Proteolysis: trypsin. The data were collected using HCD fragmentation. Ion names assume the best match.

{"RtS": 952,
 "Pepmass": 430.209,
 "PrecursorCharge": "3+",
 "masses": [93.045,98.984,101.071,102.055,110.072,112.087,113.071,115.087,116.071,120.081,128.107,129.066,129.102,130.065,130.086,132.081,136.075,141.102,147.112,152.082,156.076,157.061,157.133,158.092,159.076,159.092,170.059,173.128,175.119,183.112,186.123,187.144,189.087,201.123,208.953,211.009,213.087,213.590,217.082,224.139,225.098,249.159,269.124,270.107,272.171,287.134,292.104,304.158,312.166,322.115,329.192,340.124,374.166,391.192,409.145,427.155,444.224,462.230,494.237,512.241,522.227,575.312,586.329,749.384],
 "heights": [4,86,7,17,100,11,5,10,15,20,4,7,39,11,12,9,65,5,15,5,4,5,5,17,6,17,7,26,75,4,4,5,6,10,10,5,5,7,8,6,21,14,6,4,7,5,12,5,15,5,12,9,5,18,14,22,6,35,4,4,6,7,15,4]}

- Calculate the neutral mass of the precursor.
  1287.605 Da, which is the difference m/z − 1.00728 multiplied by 3.

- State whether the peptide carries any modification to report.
  None.

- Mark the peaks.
  175.119 (y1 +R), 304.158 (y2 +E), 391.192 (y3 +S), 462.230 (y4 +A), 575.312 (y5 +L), 749.384 (y7 +SS), 225.098 (b2 +HS), 340.124 (b3 +D), 427.155 (b4 +S), 158.092 (y1-NH3), 287.134 (y2-NH3), 374.166 (y3-NH3), 444.224 (y4-H2O), 322.115 (b3-H2O), 409.145 (b4-H2O), 522.227 (b5-H2O), 102.055 (E immonium), 110.072 (H immonium), 112.087 (R-NH3 immonium)

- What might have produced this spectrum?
  HSDSISSLASER [99%]

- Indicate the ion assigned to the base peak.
  m/z 110.072: H immonium, the immonium ion of histidine.

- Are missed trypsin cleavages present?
  The peptide contains none.